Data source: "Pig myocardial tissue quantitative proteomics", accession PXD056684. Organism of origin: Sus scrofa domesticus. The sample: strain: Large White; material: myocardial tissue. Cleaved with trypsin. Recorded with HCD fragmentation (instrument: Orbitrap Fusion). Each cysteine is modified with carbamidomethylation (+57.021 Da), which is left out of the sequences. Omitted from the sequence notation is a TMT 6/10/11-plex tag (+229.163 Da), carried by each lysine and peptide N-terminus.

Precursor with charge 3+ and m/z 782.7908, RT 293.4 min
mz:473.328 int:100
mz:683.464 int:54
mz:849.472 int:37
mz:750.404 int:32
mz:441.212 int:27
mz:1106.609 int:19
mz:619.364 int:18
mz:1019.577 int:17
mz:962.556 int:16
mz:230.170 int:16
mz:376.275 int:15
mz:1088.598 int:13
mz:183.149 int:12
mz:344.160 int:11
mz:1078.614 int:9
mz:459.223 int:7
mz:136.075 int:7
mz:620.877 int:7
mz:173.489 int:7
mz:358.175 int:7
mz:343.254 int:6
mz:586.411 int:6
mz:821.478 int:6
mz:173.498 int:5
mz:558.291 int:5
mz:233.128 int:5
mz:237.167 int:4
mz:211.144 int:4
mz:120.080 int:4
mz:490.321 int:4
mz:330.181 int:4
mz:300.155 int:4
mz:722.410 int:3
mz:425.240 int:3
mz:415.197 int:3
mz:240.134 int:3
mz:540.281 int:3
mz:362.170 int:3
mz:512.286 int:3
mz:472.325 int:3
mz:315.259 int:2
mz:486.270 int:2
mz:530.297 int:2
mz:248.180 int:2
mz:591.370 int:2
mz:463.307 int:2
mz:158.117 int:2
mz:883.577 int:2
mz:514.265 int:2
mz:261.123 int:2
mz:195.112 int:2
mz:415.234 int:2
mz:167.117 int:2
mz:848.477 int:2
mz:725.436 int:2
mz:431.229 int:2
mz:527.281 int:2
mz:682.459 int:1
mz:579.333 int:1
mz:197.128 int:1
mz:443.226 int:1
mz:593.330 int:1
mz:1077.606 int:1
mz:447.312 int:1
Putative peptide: LFEMVLGSPPYTVPLPK
Estimated confidence: near certain
Mods: only the fixed ones
Formula: C107[13C]8H182N20[15N]2O27S
Theoretical neutral mass: 2345.3475 Da
Error: +1.3 ppm
Intensity explained: 83%
Cleavages seen: 13 of 16
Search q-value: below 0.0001
Measured neutral mass: 2345.351 Da
Explained peaks: F immonium 120.08 | Y immonium 136.08 | internal PP-CO 167.12 | internal PL-CO 183.15 | internal PP 195.11 | internal VP 197.13 | internal PL 211.14 | intact tag 230.17 | internal PY-CO 233.13 | y2²⁺ 237.17 | internal PY 261.12 | a1 315.26 | b1 343.25 | internal PYT-H2O 344.16 | internal PPY 358.18 | internal PYT 362.17 | y1 376.28 | internal PPYT 459.22 | y2 473.33 | b2 490.32 | internal PPYTV 558.29 | y3 586.41 | a3 591.37 | b3 619.36 | y9²⁺ 620.88 | y4 683.46 | a4 722.41 | b4 750.40 | a5 821.48 | b5 849.47 | y6 883.58 | b6 962.56 | b7 1019.58 | a8 1078.61 | b8-H2O 1088.60 | b8 1106.61